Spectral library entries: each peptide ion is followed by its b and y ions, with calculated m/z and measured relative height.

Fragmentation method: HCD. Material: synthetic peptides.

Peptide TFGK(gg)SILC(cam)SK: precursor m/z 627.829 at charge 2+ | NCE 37
147.11 ... 260 = y1 | 234.14 ... 410 = y2 | 249.12 ... 260 = b2 | 306.14 ... 70 = b3 | 394.18 ... 849 = y3 | 475.26 ... 50 = y7^2
507.26 ... 729 = y4 | 548.28 ... 40 = b4 | 577.31 ... 30 = y9^2 | 620.34 ... 260 = y5 | 707.38 ... 999 = y6 | 949.51 ... 190 = y7
1006.53 ... 599 = y8 | 1153.60 ... 30 = y9

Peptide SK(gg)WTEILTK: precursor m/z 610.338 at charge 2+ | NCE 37
147.11 ... 390 = y1 | 248.16 ... 509 = y2 | 330.18 ... 220 = b2 | 361.24 ... 390 = y3 | 474.33 ... 250 = y4 | 516.26 ... 150 = b3
566.82 ... 40 = y8^2 | 603.37 ... 170 = y5 | 704.42 ... 500 = y6 | 746.35 ... 70 = b5 | 859.43 ... 70 = b6 | 890.50 ... 999 = y7

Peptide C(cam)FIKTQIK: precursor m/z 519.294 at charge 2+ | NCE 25
147.11 ... 500 = y1 | 260.20 ... 130 = y2 | 308.11 ... 709 = b2 | 365.74 ... 30 = y6^2 | 388.26 ... 50 = y3 | 389.70 ... 80 = b6^2
421.19 ... 270 = b3 | 439.28 ... 230 = y7^2 | 446.24 ... 40 = b7^2 | 489.30 ... 370 = y4 | 549.29 ... 40 = b4 | 617.40 ... 689 = y5
650.33 ... 40 = b5 | 730.48 ... 999 = y6 | 778.39 ... 250 = b6 | 877.55 ... 90 = y7 | 891.48 ... 340 = b7

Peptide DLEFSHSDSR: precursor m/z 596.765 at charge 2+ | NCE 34
175.12 ... 70 = y1 | 229.12 ... 519 = b2 | 262.15 ... 999 = y2 | 301.14 ... 160 = y5^2 | 344.65 ... 120 = y6^2 | 358.16 ... 250 = b3
377.18 ... 60 = y3 | 418.19 ... 150 = y7^2 | 464.21 ... 240 = y4 | 482.71 ... 100 = y8^2 | 505.23 ... 20 = b4 | 539.25 ... 50 = y9^2
592.26 ... 10 = b5 | 601.27 ... 300 = y5 | 688.30 ... 559 = y6 | 816.35 ... 30 = b7 | 835.37 ... 509 = y7 | 931.38 ... 70 = b8
964.41 ... 320 = y8

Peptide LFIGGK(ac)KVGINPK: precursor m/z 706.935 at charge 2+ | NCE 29
147.11 ... 60 = y1 | 244.17 ... 430 = y2 | 261.16 ... 539 = b2 | 358.21 ... 160 = y3 | 374.24 ... 130 = b3 | 431.27 ... 10 = b4
491.81 ... 50 = y9^2 | 520.32 ... 380 = y10^2 | 528.31 ... 170 = y5 | 576.86 ... 999 = y11^2 | 627.38 ... 140 = y6 | 633.88 ... 10 = b12^2
650.39 ... 380 = y12^2 | 658.39 ... 60 = b6 | 755.48 ... 160 = y7 | 786.49 ... 30 = b7 | 885.56 ... 100 = b8 | 925.58 ... 60 = y8
942.58 ... 40 = b9 | 982.60 ... 130 = y9 | 1039.63 ... 569 = y10 | 1055.66 ... 130 = b10 | 1152.71 ... 270 = y11 | 1169.70 ... 270 = b11

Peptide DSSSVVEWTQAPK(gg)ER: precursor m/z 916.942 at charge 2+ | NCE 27
175.12 ... 70 = y1 | 203.07 ... 40 = b2 | 290.10 ... 30 = b3 | 304.16 ... 60 = y2 | 377.13 ... 110 = b4 | 476.20 ... 300 = b5
575.27 ... 220 = b6 | 643.35 ... 929 = y4 | 679.35 ... 60 = y10^2 | 704.31 ... 230 = b7 | 714.39 ... 599 = y5 | 842.45 ... 500 = y6
890.39 ... 130 = b8 | 943.50 ... 949 = y7 | 991.44 ... 80 = b9 | 1129.57 ... 799 = y8 | 1190.53 ... 110 = b11 | 1258.62 ... 999 = y9
1357.69 ... 649 = y10

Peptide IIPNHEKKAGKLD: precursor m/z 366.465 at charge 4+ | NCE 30
134.04 ... 190 = y1 | 227.18 ... 160 = b2 | 247.13 ... 120 = y2 | 316.19 ... 110 = y6^2 | 375.22 ... 90 = y3 | 380.24 ... 140 = y7^2
412.89 ... 999 = y11^3 | 432.25 ... 160 = y4 | 503.28 ... 310 = y5 | 513.29 ... 430 = y9^2 | 570.31 ... 370 = y10^2 | 618.84 ... 280 = y11^2
631.38 ... 250 = y6 | 759.47 ... 100 = y7 | 888.51 ... 110 = y8

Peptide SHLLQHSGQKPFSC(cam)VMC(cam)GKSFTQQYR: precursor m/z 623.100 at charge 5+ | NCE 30
175.12 ... 178 = y1 | 225.10 ... 999 = b2 | 338.18 ... 464 = y2 | 358.70 ... 178 = b6^2 | 402.21 ... 107 = b7^2 | 421.71 ... 36 = y6^2
451.27 ... 107 = b4 | 466.24 ... 143 = y3 | 494.75 ... 71 = b9^2 | 529.27 ... 36 = y8^2 | 536.60 ... 143 = b14^3 | 557.79 ... 143 = y9^2
558.80 ... 107 = b10^2 | 569.62 ... 107 = b15^3 | 579.32 ... 285 = b5 | 594.30 ... 250 = y4 | 637.80 ... 500 = y10^2 | 665.97 ... 71 = y16^3
695.35 ... 500 = y5 | 703.32 ... 678 = y11^2 | 708.67 ... 107 = y17^3 | 724.38 ... 36 = b13^2 | 752.86 ... 214 = y12^2 | 770.36 ... 178 = y19^3
799.37 ... 214 = y20^3 | 804.39 ... 178 = b14^2 | 832.87 ... 107 = y13^2 | 842.42 ... 321 = y6 | 845.06 ... 107 = y21^3 | 853.93 ... 143 = b15^2
876.39 ... 250 = y14^2 | 919.45 ... 36 = b16^2 | 929.45 ... 678 = y7 | 998.45 ... 321 = y16^2 | 999.46 ... 357 = b17^2 | 1114.56 ... 71 = y9

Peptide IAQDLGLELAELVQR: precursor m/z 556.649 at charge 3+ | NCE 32
175.12 ... 230 = y1 | 185.13 ... 150 = b2 | 201.63 ... 20 = y3^2 | 258.17 ... 30 = y4^2 | 303.18 ... 280 = y2 | 313.19 ... 30 = b3
402.25 ... 539 = y3 | 428.21 ... 120 = b4 | 515.33 ... 639 = y4 | 541.30 ... 50 = b5 | 598.32 ... 240 = b6 | 644.37 ... 969 = y5
711.40 ... 140 = b7 | 715.41 ... 999 = y6 | 828.49 ... 310 = y7 | 840.45 ... 400 = b8 | 953.53 ... 90 = b9 | 957.54 ... 140 = y8
1024.57 ... 30 = b10 | 1070.62 ... 10 = y9 | 1127.64 ... 40 = y10 | 1153.61 ... 40 = b11

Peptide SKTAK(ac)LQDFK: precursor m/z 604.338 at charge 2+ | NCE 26
147.11 ... 110 = y1 | 216.13 ... 569 = b2 | 294.18 ... 609 = y2 | 317.18 ... 120 = b3 | 388.22 ... 40 = b4 | 409.21 ... 100 = y3
457.75 ... 20 = b8^2 | 496.77 ... 40 = y8^2 | 537.27 ... 100 = y4 | 558.32 ... 110 = b5 | 560.82 ... 110 = y9^2 | 650.35 ... 190 = y5
671.41 ... 90 = b6 | 799.47 ... 50 = b7 | 820.46 ... 200 = y6 | 891.49 ... 350 = y7 | 914.49 ... 480 = b8 | 992.54 ... 999 = y8
1061.56 ... 80 = b9